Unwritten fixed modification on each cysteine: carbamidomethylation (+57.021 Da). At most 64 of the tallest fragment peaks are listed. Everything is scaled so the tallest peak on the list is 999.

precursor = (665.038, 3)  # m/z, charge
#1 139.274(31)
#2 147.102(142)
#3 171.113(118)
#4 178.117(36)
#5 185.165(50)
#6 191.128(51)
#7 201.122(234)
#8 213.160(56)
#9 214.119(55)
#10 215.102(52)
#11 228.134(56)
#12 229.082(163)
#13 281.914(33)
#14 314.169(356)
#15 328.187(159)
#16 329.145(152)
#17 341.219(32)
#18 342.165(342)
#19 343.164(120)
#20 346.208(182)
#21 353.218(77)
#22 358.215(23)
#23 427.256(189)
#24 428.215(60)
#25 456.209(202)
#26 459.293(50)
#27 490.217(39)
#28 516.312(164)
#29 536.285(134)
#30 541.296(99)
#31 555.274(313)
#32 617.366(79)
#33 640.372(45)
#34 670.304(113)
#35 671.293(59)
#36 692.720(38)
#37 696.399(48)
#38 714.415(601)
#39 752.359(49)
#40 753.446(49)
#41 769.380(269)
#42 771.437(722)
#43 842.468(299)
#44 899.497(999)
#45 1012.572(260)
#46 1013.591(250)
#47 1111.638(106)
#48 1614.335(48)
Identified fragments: 346.21 y4 | 459.29 y5 +L | 516.31 y6 +G | 617.37 y7 +T | 714.42 y8 +P | 771.44 y9 +G | 842.47 y10 +A | 899.50 y11 +G | 1012.57 y12 +I | 1111.64 y13 +V | 229.08 b2 +[+42.0106]-AD | 342.17 b3 +I | 456.21 b4 +N | 555.27 b5 +V | 670.30 b6 +D | 769.38 b7 +V | 201.12 y2-NH3 | 696.40 y8-H2O | 314.17 a3 | 428.22 a4 | 171.11 internal-IG | 185.17 internal-VL-CO | 213.16 internal-VL | 214.12 internal-NV | 215.10 internal-VD | 228.13 internal-IN | 328.19 internal-DVL | 329.15 internal-NVD | 341.22 internal-VIGA | 343.16 internal-DIN | 427.26 internal-VDVL
Assignment: [+42.0106]-ADINVDVLVIGAGPTGLGAAK
Probability correct: 99%
Modified residues: acetylation on the N-terminus | Chemical formula: C88H149N23O29 | Theoretical neutral mass: 1992.0892 Da | Intensity explained: 85% | Source protein: Amine oxidase domain-containing protein (SMACR_02507, A0A8S8ZV60) | Precursor neutral mass: 1992.092 Da | Residues the ladder does not order: A1-D2, G18-K21

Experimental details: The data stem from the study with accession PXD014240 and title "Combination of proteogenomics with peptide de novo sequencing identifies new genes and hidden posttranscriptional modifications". Origin (species): Sordaria macrospora. Enzymatic digestion was performed using trypsin.